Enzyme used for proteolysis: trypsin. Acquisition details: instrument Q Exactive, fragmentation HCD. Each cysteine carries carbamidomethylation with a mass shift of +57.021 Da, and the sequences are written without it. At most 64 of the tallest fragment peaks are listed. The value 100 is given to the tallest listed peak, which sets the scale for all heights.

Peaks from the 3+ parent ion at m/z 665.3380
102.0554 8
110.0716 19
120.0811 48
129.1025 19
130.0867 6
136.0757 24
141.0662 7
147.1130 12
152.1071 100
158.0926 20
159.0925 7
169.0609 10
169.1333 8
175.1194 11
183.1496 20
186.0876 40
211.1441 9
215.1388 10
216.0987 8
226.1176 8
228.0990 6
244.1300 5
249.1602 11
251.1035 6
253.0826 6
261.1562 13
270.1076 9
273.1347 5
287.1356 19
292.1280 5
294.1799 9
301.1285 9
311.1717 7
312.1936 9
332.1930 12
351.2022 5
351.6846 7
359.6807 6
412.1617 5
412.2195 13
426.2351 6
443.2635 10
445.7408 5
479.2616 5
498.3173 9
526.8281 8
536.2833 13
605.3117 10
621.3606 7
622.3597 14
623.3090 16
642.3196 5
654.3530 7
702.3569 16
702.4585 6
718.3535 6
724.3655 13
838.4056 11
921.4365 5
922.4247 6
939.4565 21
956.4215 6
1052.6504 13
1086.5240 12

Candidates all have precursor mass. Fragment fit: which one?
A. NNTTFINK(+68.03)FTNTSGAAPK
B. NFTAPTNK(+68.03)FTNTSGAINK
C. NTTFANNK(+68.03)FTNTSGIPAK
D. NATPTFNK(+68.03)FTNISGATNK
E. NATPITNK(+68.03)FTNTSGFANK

Pick E, NATPITNK(+68.03)FTNTSGFANK. Compare the matched b and y ions: 2 for A, 2 for B, 2 for C, 4 for D and 11 for E.

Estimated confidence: 99%
Fragment ions:
immonium F 120.0811
y1-H2O 129.1025
y1-NH3 130.0867
y1 147.1130
a2 158.0926
b2-NH3 169.0609
b2 186.0876
y2-NH3 244.1300
y2 261.1562
b3-NH3 270.1076
b3 287.1356
internal-SGF 292.1280
internal-TPI-H2O 294.1799
internal-TPI 312.1936
y3 332.1930
internal-TNK(+68.03) 412.2195
internal-PITN 426.2351
b8-H2O^2 445.7408
y4 479.2616
y5 536.2833
internal-PITNK(+68.03) 622.3597
y7 724.3655
y8 838.4056
y9-H2O 921.4365
y9-NH3 922.4247
y9 939.4565
y10 1086.5240